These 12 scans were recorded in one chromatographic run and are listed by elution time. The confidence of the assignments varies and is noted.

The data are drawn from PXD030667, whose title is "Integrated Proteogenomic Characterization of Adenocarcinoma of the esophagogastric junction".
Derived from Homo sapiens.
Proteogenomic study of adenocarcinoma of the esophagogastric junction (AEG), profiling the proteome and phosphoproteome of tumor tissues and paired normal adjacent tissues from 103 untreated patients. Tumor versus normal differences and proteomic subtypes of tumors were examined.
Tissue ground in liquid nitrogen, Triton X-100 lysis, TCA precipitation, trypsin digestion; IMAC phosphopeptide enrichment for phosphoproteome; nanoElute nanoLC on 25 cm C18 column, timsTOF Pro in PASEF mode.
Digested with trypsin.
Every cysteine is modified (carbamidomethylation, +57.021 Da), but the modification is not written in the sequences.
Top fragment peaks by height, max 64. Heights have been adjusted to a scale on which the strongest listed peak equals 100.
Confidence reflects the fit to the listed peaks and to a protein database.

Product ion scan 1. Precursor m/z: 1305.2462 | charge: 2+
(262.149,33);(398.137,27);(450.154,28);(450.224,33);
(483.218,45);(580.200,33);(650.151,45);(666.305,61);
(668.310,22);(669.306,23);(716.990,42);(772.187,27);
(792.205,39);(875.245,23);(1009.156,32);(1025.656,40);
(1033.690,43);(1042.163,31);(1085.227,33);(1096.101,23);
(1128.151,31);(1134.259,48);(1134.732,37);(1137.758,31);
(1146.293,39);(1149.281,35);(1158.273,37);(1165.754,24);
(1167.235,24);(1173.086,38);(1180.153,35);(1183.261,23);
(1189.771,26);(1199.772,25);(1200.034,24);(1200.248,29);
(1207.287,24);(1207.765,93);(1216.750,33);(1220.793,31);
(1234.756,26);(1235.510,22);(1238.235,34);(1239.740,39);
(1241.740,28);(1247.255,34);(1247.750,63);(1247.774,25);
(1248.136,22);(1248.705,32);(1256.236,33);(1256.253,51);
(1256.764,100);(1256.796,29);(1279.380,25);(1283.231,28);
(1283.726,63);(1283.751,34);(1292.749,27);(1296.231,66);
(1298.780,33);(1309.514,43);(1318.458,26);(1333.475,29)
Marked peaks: 1296.231: precursor-H2O++, 1283.751: y11+, 1216.750: y22-NH3++, 262.149: y2+
Potential peptides:
1. CLLSLSQRVVLGLPGIIIRCVSR: 60%

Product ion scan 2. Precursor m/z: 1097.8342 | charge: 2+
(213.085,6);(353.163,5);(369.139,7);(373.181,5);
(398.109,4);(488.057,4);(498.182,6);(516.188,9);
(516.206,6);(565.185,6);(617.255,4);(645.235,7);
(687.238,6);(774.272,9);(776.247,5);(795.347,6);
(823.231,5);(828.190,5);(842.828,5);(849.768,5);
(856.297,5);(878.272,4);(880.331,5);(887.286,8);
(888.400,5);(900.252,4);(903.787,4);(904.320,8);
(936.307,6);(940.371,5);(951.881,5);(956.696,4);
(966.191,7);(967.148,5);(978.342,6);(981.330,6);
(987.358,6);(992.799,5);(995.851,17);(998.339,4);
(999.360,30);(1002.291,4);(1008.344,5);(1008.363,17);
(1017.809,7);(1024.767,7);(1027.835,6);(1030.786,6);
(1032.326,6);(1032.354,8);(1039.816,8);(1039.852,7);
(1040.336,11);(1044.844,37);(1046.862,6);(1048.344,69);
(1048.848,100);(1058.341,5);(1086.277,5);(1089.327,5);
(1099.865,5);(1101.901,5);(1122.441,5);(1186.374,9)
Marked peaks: no ion series assigned
Potential peptides: none found

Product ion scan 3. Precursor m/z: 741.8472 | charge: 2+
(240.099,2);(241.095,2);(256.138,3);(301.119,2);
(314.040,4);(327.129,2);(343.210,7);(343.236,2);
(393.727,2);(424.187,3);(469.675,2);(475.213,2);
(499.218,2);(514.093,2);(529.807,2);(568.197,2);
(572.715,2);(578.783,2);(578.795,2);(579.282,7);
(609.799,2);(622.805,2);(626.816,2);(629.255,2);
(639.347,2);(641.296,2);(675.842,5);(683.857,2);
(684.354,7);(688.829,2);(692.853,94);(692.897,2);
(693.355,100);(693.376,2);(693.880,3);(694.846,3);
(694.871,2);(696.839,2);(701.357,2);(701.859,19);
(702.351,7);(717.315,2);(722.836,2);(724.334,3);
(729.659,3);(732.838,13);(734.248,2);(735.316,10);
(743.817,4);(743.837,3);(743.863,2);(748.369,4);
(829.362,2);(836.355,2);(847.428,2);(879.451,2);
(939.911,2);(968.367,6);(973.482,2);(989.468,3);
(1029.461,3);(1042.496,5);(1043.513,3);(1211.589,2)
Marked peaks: no ion series assigned
Potential peptides: unknown

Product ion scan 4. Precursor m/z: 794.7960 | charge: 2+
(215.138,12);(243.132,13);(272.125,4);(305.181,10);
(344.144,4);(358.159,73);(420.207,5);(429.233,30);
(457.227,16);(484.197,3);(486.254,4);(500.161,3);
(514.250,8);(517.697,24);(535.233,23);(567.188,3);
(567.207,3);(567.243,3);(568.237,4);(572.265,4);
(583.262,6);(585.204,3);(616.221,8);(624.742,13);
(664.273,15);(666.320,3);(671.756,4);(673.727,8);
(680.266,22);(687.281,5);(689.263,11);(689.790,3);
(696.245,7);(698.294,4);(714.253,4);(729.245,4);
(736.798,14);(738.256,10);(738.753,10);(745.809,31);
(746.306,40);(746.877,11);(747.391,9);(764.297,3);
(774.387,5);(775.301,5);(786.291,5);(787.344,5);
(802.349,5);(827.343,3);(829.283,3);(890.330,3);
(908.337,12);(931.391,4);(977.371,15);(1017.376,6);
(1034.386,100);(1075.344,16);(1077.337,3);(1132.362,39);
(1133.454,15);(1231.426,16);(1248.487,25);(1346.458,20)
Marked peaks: no ion series assigned
Potential peptides: unknown

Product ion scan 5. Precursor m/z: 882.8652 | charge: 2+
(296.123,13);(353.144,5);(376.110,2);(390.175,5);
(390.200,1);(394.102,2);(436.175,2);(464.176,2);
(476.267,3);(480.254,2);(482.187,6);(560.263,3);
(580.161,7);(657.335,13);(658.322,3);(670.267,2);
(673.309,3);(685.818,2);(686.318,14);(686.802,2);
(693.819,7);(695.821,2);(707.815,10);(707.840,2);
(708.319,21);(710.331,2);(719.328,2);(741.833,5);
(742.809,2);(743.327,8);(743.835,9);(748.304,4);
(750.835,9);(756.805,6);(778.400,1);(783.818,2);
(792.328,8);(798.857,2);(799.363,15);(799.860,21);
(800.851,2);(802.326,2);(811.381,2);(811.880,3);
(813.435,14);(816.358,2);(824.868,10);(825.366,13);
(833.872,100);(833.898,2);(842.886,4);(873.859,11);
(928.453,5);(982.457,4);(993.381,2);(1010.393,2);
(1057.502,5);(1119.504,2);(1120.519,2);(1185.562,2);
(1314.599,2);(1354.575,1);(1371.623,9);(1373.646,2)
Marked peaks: no ion series assigned
Potential peptides: no reliable match

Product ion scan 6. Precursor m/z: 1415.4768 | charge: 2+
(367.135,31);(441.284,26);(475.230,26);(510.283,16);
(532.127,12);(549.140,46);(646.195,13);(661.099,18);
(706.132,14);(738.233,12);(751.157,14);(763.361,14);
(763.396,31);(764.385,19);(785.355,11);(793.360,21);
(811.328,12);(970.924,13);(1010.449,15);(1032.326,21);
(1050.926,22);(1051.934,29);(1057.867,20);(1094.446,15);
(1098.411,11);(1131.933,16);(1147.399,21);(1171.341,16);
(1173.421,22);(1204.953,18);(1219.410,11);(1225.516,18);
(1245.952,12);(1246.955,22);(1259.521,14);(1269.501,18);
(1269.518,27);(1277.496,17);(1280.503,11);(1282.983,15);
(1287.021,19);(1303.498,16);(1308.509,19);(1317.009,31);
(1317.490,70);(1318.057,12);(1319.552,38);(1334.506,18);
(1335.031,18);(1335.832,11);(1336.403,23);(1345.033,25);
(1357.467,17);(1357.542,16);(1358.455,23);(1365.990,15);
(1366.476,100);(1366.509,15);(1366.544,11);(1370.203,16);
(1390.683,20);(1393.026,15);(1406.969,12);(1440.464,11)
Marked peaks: no ion series assigned
Potential peptides: no reliable match

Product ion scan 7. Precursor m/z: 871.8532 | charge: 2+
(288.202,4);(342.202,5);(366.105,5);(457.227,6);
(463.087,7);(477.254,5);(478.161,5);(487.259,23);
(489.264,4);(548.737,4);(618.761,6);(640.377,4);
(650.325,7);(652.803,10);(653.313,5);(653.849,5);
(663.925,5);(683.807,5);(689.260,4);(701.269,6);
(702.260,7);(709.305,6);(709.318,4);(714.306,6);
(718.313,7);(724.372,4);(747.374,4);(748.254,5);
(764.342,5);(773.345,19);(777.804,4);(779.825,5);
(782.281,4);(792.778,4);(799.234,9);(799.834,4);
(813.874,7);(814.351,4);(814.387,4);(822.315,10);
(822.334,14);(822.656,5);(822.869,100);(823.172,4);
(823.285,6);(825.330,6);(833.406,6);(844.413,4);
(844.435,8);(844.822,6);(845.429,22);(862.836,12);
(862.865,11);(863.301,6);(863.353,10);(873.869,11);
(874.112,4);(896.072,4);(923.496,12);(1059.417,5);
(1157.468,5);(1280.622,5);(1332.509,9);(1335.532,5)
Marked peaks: no ion series assigned
Potential peptides: unidentified

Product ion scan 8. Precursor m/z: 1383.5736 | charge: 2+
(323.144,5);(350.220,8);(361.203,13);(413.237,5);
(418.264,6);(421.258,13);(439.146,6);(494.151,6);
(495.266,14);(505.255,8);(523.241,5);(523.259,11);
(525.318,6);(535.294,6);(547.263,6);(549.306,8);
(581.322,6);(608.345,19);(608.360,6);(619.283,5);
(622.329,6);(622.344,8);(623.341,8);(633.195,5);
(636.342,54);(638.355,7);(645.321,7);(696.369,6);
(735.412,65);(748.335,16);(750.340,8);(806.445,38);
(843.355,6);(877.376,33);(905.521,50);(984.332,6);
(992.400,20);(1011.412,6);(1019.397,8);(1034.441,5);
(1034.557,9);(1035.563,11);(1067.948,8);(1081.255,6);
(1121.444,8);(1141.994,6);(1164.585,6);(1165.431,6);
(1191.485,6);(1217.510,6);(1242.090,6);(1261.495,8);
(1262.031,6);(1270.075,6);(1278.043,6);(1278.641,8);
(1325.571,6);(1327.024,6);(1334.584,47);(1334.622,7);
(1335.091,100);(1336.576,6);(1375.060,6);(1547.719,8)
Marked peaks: 1335.091: precursor-H3PO4++ iso1, 1334.584: precursor-H3PO4++, 748.335: b12-H3PO4++, 750.340: b6+, 1336.576: y10+, 1375.060: precursor-NH3++
Potential peptides:
1. AEIS[+79.9663]RIQYEMEYTEGIS[+79.9663]QRM[+15.9949]R: 25%
2. AEISRIQY[+79.9663]EMEYTEGIS[+79.9663]QRM[+15.9949]R: 5%
Localization is not certain.

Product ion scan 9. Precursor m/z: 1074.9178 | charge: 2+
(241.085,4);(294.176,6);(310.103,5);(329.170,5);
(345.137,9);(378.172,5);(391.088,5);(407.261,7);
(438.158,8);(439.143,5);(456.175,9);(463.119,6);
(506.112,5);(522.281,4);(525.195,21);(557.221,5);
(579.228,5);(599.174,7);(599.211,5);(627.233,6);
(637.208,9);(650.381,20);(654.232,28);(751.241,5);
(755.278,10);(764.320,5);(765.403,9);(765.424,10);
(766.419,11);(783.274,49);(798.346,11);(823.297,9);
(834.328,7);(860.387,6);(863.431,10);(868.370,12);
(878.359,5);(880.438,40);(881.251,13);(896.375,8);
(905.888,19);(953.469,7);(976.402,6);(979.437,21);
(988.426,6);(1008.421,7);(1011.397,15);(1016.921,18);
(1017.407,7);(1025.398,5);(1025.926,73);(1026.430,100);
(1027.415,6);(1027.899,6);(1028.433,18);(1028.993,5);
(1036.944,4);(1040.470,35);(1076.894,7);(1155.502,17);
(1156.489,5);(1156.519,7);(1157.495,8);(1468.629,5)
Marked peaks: no ion series assigned
Potential peptides: unassigned

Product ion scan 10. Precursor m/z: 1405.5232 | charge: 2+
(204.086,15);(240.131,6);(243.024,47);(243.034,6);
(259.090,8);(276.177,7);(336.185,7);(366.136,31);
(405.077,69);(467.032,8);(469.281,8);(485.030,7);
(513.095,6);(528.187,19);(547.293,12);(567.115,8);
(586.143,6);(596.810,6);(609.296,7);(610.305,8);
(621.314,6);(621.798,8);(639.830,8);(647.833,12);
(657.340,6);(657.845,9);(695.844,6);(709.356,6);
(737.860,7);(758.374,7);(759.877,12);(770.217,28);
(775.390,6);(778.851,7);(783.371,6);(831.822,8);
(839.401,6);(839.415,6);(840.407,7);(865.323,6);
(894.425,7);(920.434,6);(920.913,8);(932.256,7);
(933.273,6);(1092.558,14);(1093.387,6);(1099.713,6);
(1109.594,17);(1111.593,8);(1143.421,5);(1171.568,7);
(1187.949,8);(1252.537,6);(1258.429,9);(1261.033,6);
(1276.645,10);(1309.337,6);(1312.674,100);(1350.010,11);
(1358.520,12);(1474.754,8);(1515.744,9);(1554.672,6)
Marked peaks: no ion series assigned
Potential peptides: no confident match

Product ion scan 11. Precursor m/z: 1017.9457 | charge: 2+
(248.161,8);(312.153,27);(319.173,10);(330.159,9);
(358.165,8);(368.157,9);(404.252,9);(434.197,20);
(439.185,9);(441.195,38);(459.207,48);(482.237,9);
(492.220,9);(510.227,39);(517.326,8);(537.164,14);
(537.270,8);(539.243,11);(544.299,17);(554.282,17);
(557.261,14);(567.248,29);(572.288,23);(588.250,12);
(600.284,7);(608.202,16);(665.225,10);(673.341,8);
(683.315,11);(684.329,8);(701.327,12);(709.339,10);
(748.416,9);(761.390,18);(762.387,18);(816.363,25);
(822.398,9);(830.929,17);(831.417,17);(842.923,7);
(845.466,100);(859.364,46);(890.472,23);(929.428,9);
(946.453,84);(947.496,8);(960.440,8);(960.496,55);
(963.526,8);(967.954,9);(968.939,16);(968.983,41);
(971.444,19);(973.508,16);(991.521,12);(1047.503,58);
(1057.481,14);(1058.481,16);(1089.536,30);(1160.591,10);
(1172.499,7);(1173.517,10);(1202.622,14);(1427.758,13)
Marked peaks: no ion series assigned
Potential peptides: unidentified

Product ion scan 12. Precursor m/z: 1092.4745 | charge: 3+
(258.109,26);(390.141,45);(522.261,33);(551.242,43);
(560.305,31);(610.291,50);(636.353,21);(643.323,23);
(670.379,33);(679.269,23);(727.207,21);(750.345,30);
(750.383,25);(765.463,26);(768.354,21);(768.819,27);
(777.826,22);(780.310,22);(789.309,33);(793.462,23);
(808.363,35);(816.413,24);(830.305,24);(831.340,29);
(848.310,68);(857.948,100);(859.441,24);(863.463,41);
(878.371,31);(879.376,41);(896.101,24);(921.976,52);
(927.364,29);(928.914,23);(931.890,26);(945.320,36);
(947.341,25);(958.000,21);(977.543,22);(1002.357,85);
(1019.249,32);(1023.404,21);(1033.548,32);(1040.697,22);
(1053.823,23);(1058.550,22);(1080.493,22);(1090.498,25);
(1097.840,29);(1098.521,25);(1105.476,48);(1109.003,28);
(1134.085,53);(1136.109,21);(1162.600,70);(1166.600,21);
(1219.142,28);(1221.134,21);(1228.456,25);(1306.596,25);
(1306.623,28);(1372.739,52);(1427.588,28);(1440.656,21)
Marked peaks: no ion series assigned
Potential peptides: unidentified